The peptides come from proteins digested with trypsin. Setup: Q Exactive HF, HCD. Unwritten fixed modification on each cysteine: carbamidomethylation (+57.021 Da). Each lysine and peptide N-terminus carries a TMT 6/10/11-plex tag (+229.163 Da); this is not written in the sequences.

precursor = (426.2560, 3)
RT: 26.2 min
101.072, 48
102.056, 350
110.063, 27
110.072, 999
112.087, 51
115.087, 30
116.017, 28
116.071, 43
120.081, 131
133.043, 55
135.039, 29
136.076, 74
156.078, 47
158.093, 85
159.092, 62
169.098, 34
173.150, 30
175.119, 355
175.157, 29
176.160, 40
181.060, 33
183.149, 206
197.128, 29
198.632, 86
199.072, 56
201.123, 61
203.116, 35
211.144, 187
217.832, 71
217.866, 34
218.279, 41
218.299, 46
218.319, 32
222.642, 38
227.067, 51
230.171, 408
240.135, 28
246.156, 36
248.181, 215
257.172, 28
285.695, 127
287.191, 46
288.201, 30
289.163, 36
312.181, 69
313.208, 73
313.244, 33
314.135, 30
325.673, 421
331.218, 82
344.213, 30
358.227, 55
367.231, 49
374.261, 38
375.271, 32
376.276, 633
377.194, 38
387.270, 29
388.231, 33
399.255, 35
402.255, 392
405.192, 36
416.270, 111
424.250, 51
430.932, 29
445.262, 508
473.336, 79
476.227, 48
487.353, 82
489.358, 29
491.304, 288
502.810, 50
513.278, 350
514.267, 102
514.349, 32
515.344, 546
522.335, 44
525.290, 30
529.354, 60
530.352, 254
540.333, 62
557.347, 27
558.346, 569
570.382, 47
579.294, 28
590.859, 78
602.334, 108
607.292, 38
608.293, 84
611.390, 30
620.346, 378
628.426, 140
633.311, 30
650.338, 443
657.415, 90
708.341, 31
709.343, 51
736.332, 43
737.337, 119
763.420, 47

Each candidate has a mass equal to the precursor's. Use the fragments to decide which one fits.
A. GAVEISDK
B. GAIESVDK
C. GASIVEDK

C. Count the b and y ions that match: 5 for A, 5 for B and 9 for C.

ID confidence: 0.99
Matched peaks:
- immonium E, 102.056
- intact tag, 230.171
- y2++, 246.156
- b1, 287.191
- b2, 358.227
- y1, 376.276
- b3, 445.262
- y2, 491.304
- a4, 530.352
- b4-H2O, 540.333
- b4, 558.346
- y3-H2O, 602.334
- y3, 620.346
- b5, 657.415